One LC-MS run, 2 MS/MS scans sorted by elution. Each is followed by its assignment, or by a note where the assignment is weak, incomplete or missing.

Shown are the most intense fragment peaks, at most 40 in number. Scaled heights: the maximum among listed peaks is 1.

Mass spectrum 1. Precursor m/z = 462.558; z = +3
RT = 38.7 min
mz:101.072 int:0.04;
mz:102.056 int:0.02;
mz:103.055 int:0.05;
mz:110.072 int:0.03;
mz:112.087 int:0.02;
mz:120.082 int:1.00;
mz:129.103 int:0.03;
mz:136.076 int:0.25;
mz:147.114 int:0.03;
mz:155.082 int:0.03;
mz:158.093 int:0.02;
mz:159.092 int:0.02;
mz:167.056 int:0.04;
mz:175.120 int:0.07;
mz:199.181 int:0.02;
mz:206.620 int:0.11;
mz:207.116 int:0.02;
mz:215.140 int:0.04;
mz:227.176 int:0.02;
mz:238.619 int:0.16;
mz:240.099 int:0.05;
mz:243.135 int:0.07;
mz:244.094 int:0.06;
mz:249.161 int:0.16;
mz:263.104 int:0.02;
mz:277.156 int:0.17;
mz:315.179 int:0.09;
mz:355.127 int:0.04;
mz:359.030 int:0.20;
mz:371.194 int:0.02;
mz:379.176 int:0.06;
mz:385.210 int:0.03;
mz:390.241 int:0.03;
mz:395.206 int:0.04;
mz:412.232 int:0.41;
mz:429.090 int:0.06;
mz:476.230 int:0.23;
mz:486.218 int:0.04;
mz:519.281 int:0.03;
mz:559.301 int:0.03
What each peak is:
y_1	175.120
y_3	379.176
y_4	476.230
y_4^2	238.619
b_2	277.156
b_3	390.241
b_4	519.281
y_1-NH3	158.093
y_3-CH4SO	315.179
y_4-CH4SO	412.232
y_4-CH4SO^2	206.620
y_5-CH4SO	559.301
a_2	249.161
internal PG	155.082
internal LL-CO	199.181
internal LE-CO	215.140
internal LL	227.176
internal LE	243.135
internal QD	244.094
internal DF	263.104
internal LEQ	371.194
internal LEQD	486.218
imm. Q	101.072
imm. E	102.056
imm. R-NH3	112.087
imm. F	120.082
imm. Y	136.076
Call: YLLEQDFPGM(+15.99)R with an M+1 precursor, firm

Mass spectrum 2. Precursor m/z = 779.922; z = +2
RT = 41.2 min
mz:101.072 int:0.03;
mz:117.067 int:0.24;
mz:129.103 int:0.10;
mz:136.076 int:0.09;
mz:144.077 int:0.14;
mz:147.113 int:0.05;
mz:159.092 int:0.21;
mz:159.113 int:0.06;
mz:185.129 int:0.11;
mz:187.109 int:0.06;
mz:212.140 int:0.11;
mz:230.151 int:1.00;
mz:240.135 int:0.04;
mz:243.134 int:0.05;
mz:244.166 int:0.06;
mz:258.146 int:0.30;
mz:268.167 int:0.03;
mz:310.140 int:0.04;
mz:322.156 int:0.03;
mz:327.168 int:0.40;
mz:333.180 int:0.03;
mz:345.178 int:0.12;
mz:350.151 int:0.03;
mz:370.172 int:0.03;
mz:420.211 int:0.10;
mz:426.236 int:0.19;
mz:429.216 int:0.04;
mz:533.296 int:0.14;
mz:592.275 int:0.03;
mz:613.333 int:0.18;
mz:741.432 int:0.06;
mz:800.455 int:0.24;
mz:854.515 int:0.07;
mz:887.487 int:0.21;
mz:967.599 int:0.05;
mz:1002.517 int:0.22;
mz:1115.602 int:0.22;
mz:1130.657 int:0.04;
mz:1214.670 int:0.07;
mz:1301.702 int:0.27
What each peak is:
y_1	147.113
y_3	333.180
y_4	420.211
y_5	533.296
y_8	800.455
y_9	887.487
y_10	1002.517
y_11	1115.602
y_12	1214.670
y_13	1301.702
b_2	258.146
b_3	345.178
y_1-H2O	129.103
b_2-H2O	240.135
b_3-H2O	327.168
b_4-H2O	426.236
a_1	117.067
a_2	230.151
internal SV-CO	159.113
internal SV	187.109
internal PGI	268.167
Call: (+57.02)-SISVIDSPGILSGEK, fair

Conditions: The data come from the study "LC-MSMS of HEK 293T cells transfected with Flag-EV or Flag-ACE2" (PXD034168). Source organism: Homo sapiens. Affinity purification–mass spectrometry to identify proteins interacting with the SARS-CoV-2 entry receptor ACE2. HEK293T cells were transfected with Flag-tagged ACE2 or Flag empty vector, lysates were immunoprecipitated with anti-FLAG beads, and the whole gel lane was analysed in two replicates per condition. Sample conditions: strain: HEK293T; material: cell lysate; genotype: Flag empty vector; treatment: bait: none (Flag empty vector control); extract: anti-FLAG M2 immunoprecipitation, whole gel lane. Digestion enzyme: trypsin. Recorded with HCD fragmentation (instrument: Q Exactive HF).